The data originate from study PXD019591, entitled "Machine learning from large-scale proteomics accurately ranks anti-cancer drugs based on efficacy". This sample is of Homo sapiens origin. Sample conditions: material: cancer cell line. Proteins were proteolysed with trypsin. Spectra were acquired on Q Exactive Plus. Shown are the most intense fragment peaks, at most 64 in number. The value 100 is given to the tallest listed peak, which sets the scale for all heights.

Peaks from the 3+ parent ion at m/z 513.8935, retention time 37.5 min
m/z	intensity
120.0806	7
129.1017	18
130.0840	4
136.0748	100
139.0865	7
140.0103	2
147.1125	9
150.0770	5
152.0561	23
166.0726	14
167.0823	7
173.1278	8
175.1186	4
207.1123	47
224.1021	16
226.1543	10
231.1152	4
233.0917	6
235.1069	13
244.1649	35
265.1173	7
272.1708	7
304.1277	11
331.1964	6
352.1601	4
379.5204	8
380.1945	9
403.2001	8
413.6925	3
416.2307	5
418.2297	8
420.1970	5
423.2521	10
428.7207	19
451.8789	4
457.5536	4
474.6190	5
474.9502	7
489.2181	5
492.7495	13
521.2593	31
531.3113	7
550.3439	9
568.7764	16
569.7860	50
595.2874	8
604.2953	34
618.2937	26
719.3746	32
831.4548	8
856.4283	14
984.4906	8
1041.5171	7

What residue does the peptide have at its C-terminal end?
K = lysine.

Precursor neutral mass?
1538.659 Da, from (m/z − 1.00728) × 3.

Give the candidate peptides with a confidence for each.
AYS[Phospho]PGGAHGMLSSPK [near certain]

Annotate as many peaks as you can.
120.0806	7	?
129.1017	18	y1-18
130.0840	4	y1-17
136.0748	100	imm. Y
139.0865	7	?
140.0103	2	?
147.1125	9	y1
150.0770	5	?
152.0561	23	?
166.0726	14	?
167.0823	7	?
173.1278	8	?
175.1186	4	?
207.1123	47	a2
224.1021	16	?
226.1543	10	y2-18
231.1152	4	?
233.0917	6	?
235.1069	13	b2
244.1649	35	y2
265.1173	7	?
272.1708	7	?
304.1277	11	b3-98
331.1964	6	y3
352.1601	4	?
379.5204	8	?
380.1945	9	y12^3
403.2001	8	?
413.6925	3	?
416.2307	5	?
418.2297	8	y4
420.1970	5	int(PGGAH)
423.2521	10	?
428.7207	19	y8^2
451.8789	4	?
457.5536	4	?
474.6190	5	?
474.9502	7	?
489.2181	5	?
492.7495	13	y10^2
521.2593	31	y11^2
531.3113	7	y5
550.3439	9	?
568.7764	16	?
569.7860	50	y12^2
595.2874	8	?
604.2953	34	y13-98^2
618.2937	26	?
719.3746	32	y7
831.4548	8	?
856.4283	14	y8
984.4906	8	y10
1041.5171	7	y11